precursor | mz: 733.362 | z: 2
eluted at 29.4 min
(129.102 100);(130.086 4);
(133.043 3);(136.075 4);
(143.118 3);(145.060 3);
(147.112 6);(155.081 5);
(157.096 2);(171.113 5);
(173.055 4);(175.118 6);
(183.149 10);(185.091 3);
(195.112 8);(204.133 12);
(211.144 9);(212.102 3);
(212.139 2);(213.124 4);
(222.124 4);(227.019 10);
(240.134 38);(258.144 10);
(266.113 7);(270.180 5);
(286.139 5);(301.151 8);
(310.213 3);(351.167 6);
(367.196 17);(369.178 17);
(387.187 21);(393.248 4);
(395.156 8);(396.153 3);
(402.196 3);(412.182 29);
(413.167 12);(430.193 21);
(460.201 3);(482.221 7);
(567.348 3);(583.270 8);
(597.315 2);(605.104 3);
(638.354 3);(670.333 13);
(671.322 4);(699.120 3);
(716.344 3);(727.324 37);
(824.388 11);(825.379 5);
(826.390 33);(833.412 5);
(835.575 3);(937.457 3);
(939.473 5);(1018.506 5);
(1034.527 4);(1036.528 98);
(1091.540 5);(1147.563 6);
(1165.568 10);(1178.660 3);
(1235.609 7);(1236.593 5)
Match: [Carbamyl]-EKEPIVGSTDYGK
Confidence: 65%
Other candidates: EK[Carbamyl]EPIVGSTDYGK, probability 25%
Species: Homo sapiens
Fragment matches (top candidate):
129.102 → y1-H2O
130.086 → y1-NH3
136.075 → Imm-Y
145.060 → a1
147.112 → y1
157.096 → int. VG
173.055 → b1
183.149 → int. PI-CO
204.133 → y2
211.144 → int. PI
240.134 → int. KE-H2O
258.144 → int. KE
270.180 → int. IVG
301.151 → b2
310.213 → int. PIV
367.196 → y3
402.196 → a3
412.182 → b3-H2O
413.167 → b3-NH3
430.193 → b3
482.221 → y4
583.270 → y5
727.324 → y7
826.390 → y8
939.473 → y9
1018.506 → y10-H2O
1036.528 → y10
1147.563 → y11-H2O
1165.568 → y11

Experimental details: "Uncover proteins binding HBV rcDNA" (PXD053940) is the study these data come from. Species: Homo sapiens. Host proteins taking part in repair of hepatitis B virus relaxed circular DNA into cccDNA were sought with an in vitro repair system. Streptavidin beads carrying biotinylated HBV rcDNA, or beads without rcDNA as control, were incubated with HepG2-NTCP-K7 cell extract, and the bound proteins were identified by mass spectrometry. Sample details: strain: HepG2-NTCP-K7; material: cell extract; time: 5 min; extract: streptavidin bead pull-down, urea elution. The sample was digested using trypsin. The spectra come from Orbitrap Exploris 480, and fragmentation was by HCD.